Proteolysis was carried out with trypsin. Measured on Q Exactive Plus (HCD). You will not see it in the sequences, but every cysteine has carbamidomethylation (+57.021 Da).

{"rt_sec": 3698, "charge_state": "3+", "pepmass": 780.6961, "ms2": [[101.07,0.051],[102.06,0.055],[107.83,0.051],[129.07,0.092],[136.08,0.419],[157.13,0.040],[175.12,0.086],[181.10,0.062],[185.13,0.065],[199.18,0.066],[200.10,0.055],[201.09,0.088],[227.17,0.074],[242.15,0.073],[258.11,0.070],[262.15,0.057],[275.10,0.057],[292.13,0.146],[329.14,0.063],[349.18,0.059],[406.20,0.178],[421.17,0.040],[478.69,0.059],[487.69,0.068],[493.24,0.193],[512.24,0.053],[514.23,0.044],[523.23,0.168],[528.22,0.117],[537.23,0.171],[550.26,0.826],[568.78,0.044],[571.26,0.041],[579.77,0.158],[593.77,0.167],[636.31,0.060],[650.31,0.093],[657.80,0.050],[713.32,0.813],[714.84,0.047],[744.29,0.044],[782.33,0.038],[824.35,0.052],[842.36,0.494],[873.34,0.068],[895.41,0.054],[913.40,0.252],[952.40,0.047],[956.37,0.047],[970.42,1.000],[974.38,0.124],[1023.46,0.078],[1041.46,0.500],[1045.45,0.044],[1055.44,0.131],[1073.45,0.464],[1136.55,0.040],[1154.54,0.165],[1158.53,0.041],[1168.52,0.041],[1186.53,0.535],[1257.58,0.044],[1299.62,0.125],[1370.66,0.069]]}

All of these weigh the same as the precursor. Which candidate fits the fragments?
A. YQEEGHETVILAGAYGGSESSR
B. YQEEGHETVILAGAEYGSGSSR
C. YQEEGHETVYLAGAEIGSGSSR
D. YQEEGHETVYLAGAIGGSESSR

B (YQEEGHETVILAGAEYGSGSSR).

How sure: secure, 99%
Ions assigned: 970.42 y10, 550.26 y6, 713.32 y7, 1186.53 b10, 1041.46 y11, 842.36 y8, 1073.45 b9, 136.08 immonium Y, 913.40 y9, 493.24 y5, 406.20 y4, 537.23 b9^2, 593.77 b10^2, 1154.54 y12, 292.13 b2, 1055.44 b9-H2O, 1299.62 b11, 974.38 b8, 528.22 b9-H2O^2, 650.31 b11^2, 129.07 internal-AG, 201.09 internal-AE, 175.12 y1, 227.17 internal-IL, 242.15 internal-LAG, 258.11 internal-QE, 1370.66 b12, 487.69 b8^2, 873.34 b7, 199.18 internal-IL-CO, 185.13 internal-LA, 329.14 internal-AGAE, 349.18 y3, 478.69 b8-H2O^2, 275.10 b2-NH3, 262.15 y2, 102.06 immonium E, 200.10 internal-AGA, 824.35 y8-H2O, 101.07 immonium Q, 956.37 b8-H2O, 952.40 y10-H2O, 744.29 b6, 1045.45 a9, 1158.53 a10, 1168.52 b10-H2O, 157.13 internal-LA-CO, 421.17 b3